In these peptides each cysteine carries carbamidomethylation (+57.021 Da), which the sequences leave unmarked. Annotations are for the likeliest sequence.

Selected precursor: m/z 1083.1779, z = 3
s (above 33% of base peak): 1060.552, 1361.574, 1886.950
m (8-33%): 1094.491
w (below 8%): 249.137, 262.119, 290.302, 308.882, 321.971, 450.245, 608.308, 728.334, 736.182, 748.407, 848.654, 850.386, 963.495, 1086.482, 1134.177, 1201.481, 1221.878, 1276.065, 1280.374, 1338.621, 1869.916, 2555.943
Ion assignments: 450.245 = y3 | 748.407 = y6 | 963.495 = y8 | 1060.552 = y9 | 1886.950 = y17 | 728.334 = b6 | 1361.574 = b12 | 1094.491 = b20 2+ | 1869.916 = y17-NH3 | 262.119 = internal FN
Match: IESFNHSGPYNDPPGNTFNVPSQGLQFQR (60%)
Observed mass: 3246.512 Da

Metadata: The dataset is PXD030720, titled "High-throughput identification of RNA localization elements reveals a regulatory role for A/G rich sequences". This one is from Mus musculus. Digestion protease: trypsin. The spectra were recorded on Q Exactive HF. Fragments with a clear isotope pattern were recalculated as singly charged ions.